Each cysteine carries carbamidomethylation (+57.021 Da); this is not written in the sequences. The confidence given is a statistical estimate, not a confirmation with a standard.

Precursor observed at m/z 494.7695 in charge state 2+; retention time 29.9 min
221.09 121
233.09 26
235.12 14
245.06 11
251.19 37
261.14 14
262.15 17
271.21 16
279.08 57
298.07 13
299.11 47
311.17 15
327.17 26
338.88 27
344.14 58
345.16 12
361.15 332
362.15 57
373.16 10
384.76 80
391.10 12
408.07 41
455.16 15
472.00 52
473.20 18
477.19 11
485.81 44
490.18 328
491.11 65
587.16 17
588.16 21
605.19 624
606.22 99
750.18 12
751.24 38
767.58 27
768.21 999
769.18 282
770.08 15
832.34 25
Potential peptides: {"GVNITIEDK": "confident"}
Mods: none
Molecular formula: C42H73N11O16
Calculated mass: 987.5237 Da
Precursor error: +0.8 ppm
Intensity explained: 22%
Backbone bonds with an ion: 2 of 8
Source protein: DNA gyrase subunit B (gyrB, P05652)
Position in protein: 202-210
Protein's organism: Bacillus subtilis
Observed mass: 987.524 Da
Residues the ladder does not order: G1-V2, N3-I4, T5-K9
Assigned peaks: prec-H2O++ at 485.81; y5-NH3+ at 588.16; y5+ at 605.19; y5+ 13C at 606.22; y7+ at 832.34

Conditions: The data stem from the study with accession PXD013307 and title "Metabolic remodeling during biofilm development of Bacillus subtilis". The sample material stems from Bacillus subtilis subsp. subtilis NCIB 3610 = ATCC 6051 = DSM 10. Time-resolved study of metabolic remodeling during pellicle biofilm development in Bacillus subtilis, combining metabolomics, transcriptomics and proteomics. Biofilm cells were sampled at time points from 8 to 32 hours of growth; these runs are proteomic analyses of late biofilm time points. Conditions of this sample: strain: NCIB 3610; material: pellicle biofilm cells; time: 32 h. The peptides come from proteins digested with trypsin. The method of fragmentation was HCD. Low-resolution MS/MS; allow 0.5 m/z on fragment masses.